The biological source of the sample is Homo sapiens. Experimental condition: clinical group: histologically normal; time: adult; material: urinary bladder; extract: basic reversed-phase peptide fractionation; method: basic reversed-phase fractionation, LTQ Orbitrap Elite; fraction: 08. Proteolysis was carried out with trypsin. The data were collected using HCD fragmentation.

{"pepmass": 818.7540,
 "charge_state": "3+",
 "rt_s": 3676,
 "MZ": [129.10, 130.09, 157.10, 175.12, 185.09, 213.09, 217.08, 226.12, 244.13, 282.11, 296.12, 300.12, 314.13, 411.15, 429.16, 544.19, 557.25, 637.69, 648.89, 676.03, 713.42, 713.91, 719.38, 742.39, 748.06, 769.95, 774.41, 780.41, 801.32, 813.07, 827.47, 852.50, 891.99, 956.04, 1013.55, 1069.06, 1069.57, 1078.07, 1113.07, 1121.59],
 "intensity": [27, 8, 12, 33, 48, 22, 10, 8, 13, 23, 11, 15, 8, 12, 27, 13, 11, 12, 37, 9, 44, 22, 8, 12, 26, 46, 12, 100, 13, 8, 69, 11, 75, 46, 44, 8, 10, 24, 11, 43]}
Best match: DPSEDKEDIESNLLRPTGVALR
P(correct): 0.90
Other candidates: none
PTMs: none | Monoisotopic mass: 2453.2398 Da | Mass error: +0.2 ppm | Share of listed intensity explained: 86% | Backbone bonds with an ion: 10 of 21 | Protein match: Dysferlin (DYSF, O75923) | Neutral mass: 2453.240 Da
Labelled peaks: 129.10: internal GV-CO | 157.10: internal GV | 175.12: y1 | 185.09: a2 | 213.09: b2 | 217.08: internal SE | 244.13: internal DK | 282.11: b3-H2O | 296.12: internal PSE-H2O | 300.12: b3 | 314.13: internal PSE | 411.15: b4-H2O | 429.16: b4 | 544.19: b5 | 557.25: internal PSEDK | 648.89: y12++ | 748.06: y20+++ | 769.95: y14++ | 780.41: y21+++ | 801.32: b7 | 813.07: precursor-NH3+++ | 827.47: y15++ | 852.50: y8-NH3 | 891.99: y16++ | 956.04: y17++ | 1013.55: y18++ | 1069.06: y19-H2O++ | 1078.07: y19++ | 1113.07: y20-NH3++ | 1121.59: y20++